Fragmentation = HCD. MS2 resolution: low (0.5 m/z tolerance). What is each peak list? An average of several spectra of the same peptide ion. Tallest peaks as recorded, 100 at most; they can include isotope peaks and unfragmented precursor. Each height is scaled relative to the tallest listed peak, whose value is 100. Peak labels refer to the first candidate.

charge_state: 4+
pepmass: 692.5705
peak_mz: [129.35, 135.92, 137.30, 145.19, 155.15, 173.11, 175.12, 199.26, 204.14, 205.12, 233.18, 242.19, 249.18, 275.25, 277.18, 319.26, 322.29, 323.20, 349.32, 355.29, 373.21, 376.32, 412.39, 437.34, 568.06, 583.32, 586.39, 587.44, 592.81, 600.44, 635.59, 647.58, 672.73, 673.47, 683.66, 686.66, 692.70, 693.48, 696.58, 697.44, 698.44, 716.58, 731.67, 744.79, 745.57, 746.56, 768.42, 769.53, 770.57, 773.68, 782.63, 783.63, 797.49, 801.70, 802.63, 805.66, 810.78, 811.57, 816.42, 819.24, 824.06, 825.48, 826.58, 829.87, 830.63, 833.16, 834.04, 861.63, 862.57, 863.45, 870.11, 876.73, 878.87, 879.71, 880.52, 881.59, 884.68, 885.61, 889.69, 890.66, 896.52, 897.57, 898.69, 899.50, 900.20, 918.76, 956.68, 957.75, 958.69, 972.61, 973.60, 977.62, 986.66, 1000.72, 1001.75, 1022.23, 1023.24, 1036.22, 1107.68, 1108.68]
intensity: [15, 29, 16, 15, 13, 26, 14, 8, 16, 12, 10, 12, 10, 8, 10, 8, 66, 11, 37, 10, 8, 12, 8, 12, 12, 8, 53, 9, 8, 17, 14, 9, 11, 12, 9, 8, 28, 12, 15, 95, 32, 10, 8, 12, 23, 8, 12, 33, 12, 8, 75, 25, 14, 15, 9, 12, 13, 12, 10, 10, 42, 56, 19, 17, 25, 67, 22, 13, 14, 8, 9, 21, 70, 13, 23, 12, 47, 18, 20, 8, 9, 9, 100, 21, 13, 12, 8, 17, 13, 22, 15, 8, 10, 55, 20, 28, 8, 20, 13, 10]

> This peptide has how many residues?
Residue count: 24.

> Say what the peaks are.
135.92 is b2++, 175.12 is y1+, 322.29 is y2+, 349.32 is y5++, 412.39 is b4+, 437.34 is y3+, 583.32 is y4-NH3+, 600.44 is y4+, 696.58 is b12++, 697.44 is y5+, 698.44 is y5+ 13C, 768.42 is y6+, 769.53 is b7+, 770.57 is b7+ 13C, 782.63 is b14++, 824.06 is b15-H2O++ or y14++, 825.48 is y7+, 826.58 is y7+ 13C, 833.16 is b15++, 898.69 is b16++, 972.61 is y8+, 973.60 is y8+ 13C, 1000.72 is b18++, 1036.22 is b19++

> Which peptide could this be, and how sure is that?
LRAALEDMGYRDGDTMFGAPYDFR
Estimated confidence: almost certain, 99%

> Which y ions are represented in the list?
y1, y2, y3, y4, y5, y6, y7 and y8.

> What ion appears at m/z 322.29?
m/z 322.29 is y2+: the last 2 residues (FR), charge 1+.

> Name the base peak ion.
Ion: b16++. m/z: 898.69. Corresponds to the first 16 residues (LRAALEDMGYRDGDTM), charge 2+.

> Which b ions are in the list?
b2, b4, b7, b12, b14, b15, b16, b18 and b19.